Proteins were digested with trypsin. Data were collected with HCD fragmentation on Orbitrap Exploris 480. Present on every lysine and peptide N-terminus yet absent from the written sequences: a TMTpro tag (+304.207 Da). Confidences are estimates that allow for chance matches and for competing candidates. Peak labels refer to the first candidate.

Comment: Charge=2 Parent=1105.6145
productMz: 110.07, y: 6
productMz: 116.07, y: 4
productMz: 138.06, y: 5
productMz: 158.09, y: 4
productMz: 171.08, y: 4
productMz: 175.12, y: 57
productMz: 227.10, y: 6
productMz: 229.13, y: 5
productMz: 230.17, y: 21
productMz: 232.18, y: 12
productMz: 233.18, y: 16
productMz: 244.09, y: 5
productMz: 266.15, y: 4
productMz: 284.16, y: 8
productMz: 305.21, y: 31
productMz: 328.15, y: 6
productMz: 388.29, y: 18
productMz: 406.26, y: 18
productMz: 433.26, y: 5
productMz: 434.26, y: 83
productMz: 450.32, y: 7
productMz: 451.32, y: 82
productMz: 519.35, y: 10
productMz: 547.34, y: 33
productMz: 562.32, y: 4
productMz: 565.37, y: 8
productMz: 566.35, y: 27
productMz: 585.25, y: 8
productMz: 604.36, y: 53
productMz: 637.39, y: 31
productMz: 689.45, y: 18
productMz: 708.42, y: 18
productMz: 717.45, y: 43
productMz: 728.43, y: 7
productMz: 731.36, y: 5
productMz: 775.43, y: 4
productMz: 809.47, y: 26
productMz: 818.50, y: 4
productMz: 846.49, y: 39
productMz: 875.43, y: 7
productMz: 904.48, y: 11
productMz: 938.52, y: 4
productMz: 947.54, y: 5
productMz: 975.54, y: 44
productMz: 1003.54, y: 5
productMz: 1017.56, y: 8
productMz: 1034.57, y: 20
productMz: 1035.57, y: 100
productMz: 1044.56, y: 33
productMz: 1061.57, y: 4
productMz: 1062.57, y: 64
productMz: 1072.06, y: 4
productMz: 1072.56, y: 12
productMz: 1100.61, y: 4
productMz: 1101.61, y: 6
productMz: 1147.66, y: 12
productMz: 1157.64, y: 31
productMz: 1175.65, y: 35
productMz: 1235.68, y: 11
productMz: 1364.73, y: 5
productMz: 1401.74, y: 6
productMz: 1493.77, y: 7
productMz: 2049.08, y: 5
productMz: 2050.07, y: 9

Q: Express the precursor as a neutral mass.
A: The calculation (m/z − 1.00728) × 2 returns 2209.214 Da.

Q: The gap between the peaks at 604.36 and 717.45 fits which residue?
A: Here the gap is 113.09, a match for leucine or isoleucine (L/I) with its residue mass of 113.08.

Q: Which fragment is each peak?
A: 451.32 y1, 566.35 y2, 637.39 y3, 708.42 y4, 809.47 y5, 938.52 y6, 1035.57 y7, 1235.68 y9, 1364.73 y10, 1493.77 y11, 434.26 b1, 547.34 b2, 604.36 b3, 717.45 b4, 846.49 b5, 975.54 b6, 1062.57 b7, 1175.65 b8, 1401.74 b10, 1017.56 y7-H2O, 1044.56 b7-H2O, 1157.64 b8-H2O, 406.26 a1, 519.35 a2, 689.45 a4, 818.50 a5, 947.54 a6, 1034.57 a7, 1147.66 a8, 227.10 int(PE), 328.15 int(PET), 585.25 int(PETAAD), 305.21 tag ion

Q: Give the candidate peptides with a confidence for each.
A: ELGIEESLPETAADK - very high

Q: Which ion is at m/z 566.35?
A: The ion y2 accounts for m/z 566.35: the last 2 residues (DK), charge 1+.